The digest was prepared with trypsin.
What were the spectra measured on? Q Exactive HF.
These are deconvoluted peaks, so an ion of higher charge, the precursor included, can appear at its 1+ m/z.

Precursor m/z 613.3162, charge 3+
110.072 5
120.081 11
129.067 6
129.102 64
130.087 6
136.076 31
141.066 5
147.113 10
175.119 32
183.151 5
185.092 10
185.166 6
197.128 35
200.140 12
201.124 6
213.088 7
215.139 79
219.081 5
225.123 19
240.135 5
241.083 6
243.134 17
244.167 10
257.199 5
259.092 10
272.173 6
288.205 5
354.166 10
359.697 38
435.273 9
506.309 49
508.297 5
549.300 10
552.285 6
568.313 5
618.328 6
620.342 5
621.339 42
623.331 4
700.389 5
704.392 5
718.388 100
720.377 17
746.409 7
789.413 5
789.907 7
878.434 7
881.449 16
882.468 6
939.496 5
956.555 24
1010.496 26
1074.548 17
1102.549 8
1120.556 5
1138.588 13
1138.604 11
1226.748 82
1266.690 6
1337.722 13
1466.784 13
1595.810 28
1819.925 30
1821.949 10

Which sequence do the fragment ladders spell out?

The 3+ precursor at m/z 613.3162 corresponds to a neutral mass of 1836.927 Da.

Here is the y series, read from the C-terminus and starting from water plus a proton (19.018):
y1 175.119: +156.101 = R
y2 288.205: +113.086 = L/I
y3 435.273: +147.068 = F
y4 506.309: +71.036 = A
y5 621.339: +115.030 = D
y6 718.388: +97.049 = P
y7 881.449: +163.061 = Y
y8 1010.496: +129.047 = E
y9 1138.588: +128.092 = K
y10 1266.690: +128.102 = K
y11 1337.722: +71.032 = A
y12 1466.784: +129.062 = E
y13 1595.810: +129.026 = E
Subtract the last y ion from the whole peptide (MH+): 242.12 = possibly E + L/I, or K + N (order not shown)

Here is the b series, read from the N-terminus and starting from a proton (1.007):
b2 243.134: +242.127 = possibly E + L/I, or K + N (order not shown)
b(n) 1120.556: +877.422 = a stretch of undetermined residues

That gives <242.127>EEAKKEYPDAFLR; these steps do not settle the rest. L = Leu or Ile.

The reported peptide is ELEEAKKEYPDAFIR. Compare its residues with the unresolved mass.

EL weighs 242.127, for the gap of 242.127.
Total: 1836.926 Da calculated, 1836.927 Da from the precursor.

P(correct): 0.99
Fragment ions: 175.119 [y1], 288.205 [y2], 435.273 [y3], 506.309 [y4], 621.339 [y5], 718.388 [y6], 359.697 [y6^2], 881.449 [y7], 1010.496 [y8], 1138.588 [y9], 1266.690 [y10], 1337.722 [y11], 1466.784 [y12], 1595.810 [y13], 243.134 [b2], 1120.556 [b9], 700.389 [y6-18], 789.413 [y13-18^2], 225.123 [b2-18], 354.166 [b3-18], 1102.549 [b9-18], 215.139 [a2], 185.092 [int(PD-28)], 200.140 [int(AK)], 213.088 [int(PD)], 241.083 [int(EE-18)], 257.199 [int(KK)], 259.092 [int(EE)], 549.300 [int(KKEY)], 120.081 [Imm-F], 136.076 [Imm-Y]